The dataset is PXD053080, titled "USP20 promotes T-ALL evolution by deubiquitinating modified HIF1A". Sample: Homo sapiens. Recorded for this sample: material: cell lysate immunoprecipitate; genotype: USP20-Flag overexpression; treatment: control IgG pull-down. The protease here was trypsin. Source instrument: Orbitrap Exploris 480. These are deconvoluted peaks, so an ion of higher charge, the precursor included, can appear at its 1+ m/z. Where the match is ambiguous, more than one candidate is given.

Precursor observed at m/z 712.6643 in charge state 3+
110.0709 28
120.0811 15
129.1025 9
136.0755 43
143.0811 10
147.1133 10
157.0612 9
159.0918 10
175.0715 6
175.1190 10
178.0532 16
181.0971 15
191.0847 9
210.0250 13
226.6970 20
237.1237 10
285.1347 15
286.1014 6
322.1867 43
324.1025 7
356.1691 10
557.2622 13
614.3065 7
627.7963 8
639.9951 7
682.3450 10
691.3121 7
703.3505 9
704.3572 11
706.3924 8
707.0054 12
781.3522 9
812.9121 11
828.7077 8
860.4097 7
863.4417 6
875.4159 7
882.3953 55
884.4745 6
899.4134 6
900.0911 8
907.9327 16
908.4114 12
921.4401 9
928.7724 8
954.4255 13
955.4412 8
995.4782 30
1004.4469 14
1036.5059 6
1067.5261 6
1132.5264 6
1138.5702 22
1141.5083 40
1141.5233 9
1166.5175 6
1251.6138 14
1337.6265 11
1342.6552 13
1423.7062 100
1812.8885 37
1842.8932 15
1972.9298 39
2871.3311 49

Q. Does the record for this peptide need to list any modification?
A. Yes, this peptide carries carbamidomethylation on C2.

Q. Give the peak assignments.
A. y1+ +R 175.1190, y2+ +F 322.1867, y6+ 781.3522, y7+ +T 882.3953, y8+ +I 995.4782, y9+ +H 1132.5264, y13++ 812.9121, y14++ +T 863.4417, y15+ +S 1812.8885, y16+ +C[Carbamidomethyl] 1972.9298, b2+ +YC[Carbamidomethyl] 324.1025, b7+ 875.4159, b8+ +E 1004.4469, b9+ +H 1141.5083, b10++ +I 627.7963, b11-H2O+ 1337.6265, immonium H 110.0709, immonium F 120.0811, immonium Y 136.0755

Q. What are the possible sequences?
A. YC[Carbamidomethyl]STHLLEHITTNEDFR
Conf.: secure, 99%

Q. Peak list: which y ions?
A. y1, y2, y6, y7, y8, y9, y13, y14, y15 and y16.

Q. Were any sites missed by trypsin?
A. Missed sites: 0.